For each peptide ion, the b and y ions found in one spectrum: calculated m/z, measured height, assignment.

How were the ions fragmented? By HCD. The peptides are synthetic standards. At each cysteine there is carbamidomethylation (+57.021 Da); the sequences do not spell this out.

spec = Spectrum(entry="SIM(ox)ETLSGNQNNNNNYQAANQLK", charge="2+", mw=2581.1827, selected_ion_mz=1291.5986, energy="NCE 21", peaks=[(260.197,15,"y2"),(388.255,13,"y3"),(502.298,70,"y4"),(573.336,76,"y5"),(578.249,20,"b5"),(644.373,80,"y6"),(691.333,16,"b6"),(772.431,71,"y7"),(778.365,38,"b7"),(935.495,45,"y8"),(949.430,13,"b9"),(1049.537,40,"y9"),(1053.502,18,"y19++"),(1077.488,20,"b10"),(1118.023,12,"y20++"),(1163.580,47,"y10"),(1191.531,100,"b11"),(1191.541,100,"y21++"),(1277.623,39,"y11"),(1391.666,39,"y12"),(1419.617,14,"b13"),(1505.709,50,"y13"),(1533.660,16,"b14"),(1633.768,16,"y14"),(1804.832,37,"y16"),(1810.766,20,"b16"),(1891.864,75,"y17")])

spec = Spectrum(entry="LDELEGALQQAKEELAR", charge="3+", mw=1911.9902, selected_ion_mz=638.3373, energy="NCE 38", peaks=[(175.119,27,"y1"),(229.118,100,"b2"),(246.156,12,"y2"),(358.161,65,"b3"),(359.240,22,"y3"),(373.214,3,"y6++"),(408.732,2,"y7++"),(471.245,5,"b4"),(472.762,3,"y8++"),(488.283,28,"y4"),(536.791,9,"y9++"),(593.333,19,"y10++"),(617.325,38,"y5"),(628.852,9,"y11++"),(648.843,5,"b12++"),(657.362,36,"y12++"),(713.365,15,"b13++"),(721.884,19,"y13++"),(745.420,45,"y6"),(778.426,8,"y14++"),(816.457,69,"y7"),(834.428,1,"b15++"),(842.947,2,"y15++"),(900.460,3,"y16++"),(944.516,59,"y8"),(1072.575,51,"y9"),(1185.659,20,"y10"),(1256.696,5,"y11"),(1296.679,3,"b12"),(1313.717,14,"y12"),(1425.722,2,"b13"),(1442.760,6,"y13")])

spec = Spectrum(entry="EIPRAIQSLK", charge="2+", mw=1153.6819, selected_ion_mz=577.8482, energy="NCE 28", peaks=[(147.113,60,"y1"),(243.134,21,"b2"),(260.197,24,"y2"),(347.229,25,"y3"),(404.737,6,"b7++"),(456.785,100,"y8++"),(475.287,9,"y4"),(496.288,6,"b4"),(513.327,72,"y9++"),(567.325,6,"b5"),(588.372,3,"y5"),(659.409,6,"y6"),(680.409,18,"b6"),(808.468,35,"b7"),(815.510,2,"y7"),(895.500,71,"b8"),(912.562,64,"y8"),(1008.584,71,"b9")])

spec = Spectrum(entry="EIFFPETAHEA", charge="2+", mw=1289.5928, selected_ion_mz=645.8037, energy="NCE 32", peaks=[(219.098,1,"y2"),(243.134,61,"b2"),(356.156,41,"y3"),(377.672,35,"y7++"),(390.202,21,"b3"),(427.194,9,"y4"),(451.206,5,"y8++"),(528.241,18,"y5"),(657.284,7,"y6"),(754.337,100,"y7"),(901.405,20,"y8"),(1048.473,15,"y9")])

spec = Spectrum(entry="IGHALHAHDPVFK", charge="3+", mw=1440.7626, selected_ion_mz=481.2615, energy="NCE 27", peaks=[(147.113,34,"y1"),(171.113,6,"b2"),(197.128,8,"y3++"),(294.181,40,"y2"),(308.172,24,"b3"),(315.180,16,"b6++"),(350.698,8,"b7++"),(371.698,21,"y6++"),(379.209,9,"b4"),(407.216,26,"y7++"),(419.228,15,"b8++"),(475.746,22,"y8++"),(476.741,100,"b9++"),(490.302,83,"y4"),(492.293,7,"b5"),(525.267,25,"b10++"),(532.288,13,"y9++"),(567.806,41,"y10++"),(574.802,36,"b11++"),(605.329,22,"y5"),(629.352,11,"b6"),(636.336,28,"y11++"),(648.336,11,"b12++"),(664.847,87,"y12++"),(700.389,7,"b7"),(742.388,19,"y6"),(813.425,13,"y7"),(950.484,7,"y8"),(952.475,10,"b9")])